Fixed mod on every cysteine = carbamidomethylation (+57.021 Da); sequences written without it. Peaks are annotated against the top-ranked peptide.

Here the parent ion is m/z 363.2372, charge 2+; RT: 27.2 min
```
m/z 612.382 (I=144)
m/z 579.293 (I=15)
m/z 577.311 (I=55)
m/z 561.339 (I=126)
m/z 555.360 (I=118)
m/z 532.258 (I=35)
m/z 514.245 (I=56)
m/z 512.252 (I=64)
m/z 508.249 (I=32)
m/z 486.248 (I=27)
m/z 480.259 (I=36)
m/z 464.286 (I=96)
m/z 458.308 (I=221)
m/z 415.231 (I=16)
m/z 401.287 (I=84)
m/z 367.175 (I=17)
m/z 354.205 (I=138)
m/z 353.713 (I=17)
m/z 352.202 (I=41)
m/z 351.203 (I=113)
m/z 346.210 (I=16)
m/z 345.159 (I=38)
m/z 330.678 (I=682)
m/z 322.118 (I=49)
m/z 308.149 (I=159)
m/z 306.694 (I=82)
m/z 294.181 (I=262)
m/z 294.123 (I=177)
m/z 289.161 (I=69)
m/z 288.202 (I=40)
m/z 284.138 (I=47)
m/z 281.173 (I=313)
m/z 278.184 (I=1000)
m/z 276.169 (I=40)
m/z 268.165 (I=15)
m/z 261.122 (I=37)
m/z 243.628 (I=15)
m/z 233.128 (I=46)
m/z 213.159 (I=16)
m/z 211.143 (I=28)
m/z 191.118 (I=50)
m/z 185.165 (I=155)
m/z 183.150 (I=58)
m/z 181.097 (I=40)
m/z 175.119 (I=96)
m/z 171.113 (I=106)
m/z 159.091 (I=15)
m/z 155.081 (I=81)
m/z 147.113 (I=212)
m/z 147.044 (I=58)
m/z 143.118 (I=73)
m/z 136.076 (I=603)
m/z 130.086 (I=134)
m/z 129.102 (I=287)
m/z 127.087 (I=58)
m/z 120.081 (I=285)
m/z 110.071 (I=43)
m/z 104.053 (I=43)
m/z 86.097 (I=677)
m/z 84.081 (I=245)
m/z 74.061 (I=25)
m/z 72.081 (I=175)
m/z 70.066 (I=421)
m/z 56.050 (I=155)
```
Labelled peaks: y1 175.119, y2 288.202, y3 401.287, y4 458.308, y5 555.360, y5^2 278.184, y6 612.382, y6^2 306.694, b2 171.113, b3 268.165, a2 143.118, imm. P 70.066, imm. L/I 86.097
Possible identities:
* LGPGLIR - secure
Mods: none
Calculated mass: 724.4596 Da
Precursor error: +0.4 ppm
Share of listed intensity explained: 35%
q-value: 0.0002
From protein: Phospholipid/glycerol acyltransferase domain-containing protein (PSYICH_LOCUS1388, A0A9P0CIE2)
Residues the ladder does not order: none

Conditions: Derived from Psylliodes chrysocephalus. Experimental condition: material: whole body, adult females (pool of 4). The proteins were cleaved with trypsin. The fragmentation method was HCD, and the measurements were made on Q Exactive.